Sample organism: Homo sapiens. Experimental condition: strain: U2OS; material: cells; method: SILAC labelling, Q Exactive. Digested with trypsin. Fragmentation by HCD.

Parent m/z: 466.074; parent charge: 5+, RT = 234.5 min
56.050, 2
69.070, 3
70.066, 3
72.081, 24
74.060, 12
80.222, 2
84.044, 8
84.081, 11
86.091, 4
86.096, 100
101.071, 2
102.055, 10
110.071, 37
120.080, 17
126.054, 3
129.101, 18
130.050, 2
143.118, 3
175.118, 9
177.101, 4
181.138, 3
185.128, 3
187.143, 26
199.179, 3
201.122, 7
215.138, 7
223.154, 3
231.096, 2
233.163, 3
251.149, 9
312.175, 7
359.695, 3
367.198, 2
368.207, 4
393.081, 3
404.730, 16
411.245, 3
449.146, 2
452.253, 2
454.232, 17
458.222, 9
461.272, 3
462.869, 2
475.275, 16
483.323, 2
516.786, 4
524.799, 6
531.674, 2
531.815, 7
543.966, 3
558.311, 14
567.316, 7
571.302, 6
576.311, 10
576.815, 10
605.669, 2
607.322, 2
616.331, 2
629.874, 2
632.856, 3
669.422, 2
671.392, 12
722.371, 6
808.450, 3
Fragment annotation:
- y1 +R, 175.118
- y2 +H, 312.175
- y3 +V, 411.245
- y4 +F, 558.311
- y5 +L, 671.392
- y6 +H, 808.450
- y6++, 404.730
- y7++ +I, 461.272
- y9++ +TE, 576.311
- y10++ +L, 632.856
- y13+++ +HDI, 543.966
- b2 +TL, 215.138
- b9++, 475.275
- b10++ +I, 531.815
- y8-H2O++, 516.786
- y9-H2O++, 567.316
- b12-H2O++, 629.874
- a1, 74.060
- a2, 187.143
- LA internal, 185.128
- LH-CO internal, 223.154
- TE internal, 231.096
- LH internal, 251.149
- imm V, 72.081
- imm E-H2O, 84.044
- imm K-NH3, 84.081
- imm L/I, 86.096
- imm E, 102.055
- imm H, 110.071
- imm F, 120.080
- y9++ iso1, 576.815
Proposed peptide: TLKGLALHDILTEIHLFVHR 0.99
Formula: C108H176N30O27 | Explained intensity: 74% | Backbone bonds with an ion: 12 of 19 | From protein: Replication factor C subunit 5 (RFC5, P40937) | Protein positions: 271-290 | Species: Homo sapiens | Neutral mass: 2325.334 Da | Residues whose order the peaks leave open: T1-L2, K3-L7, H8-D9, T12-E13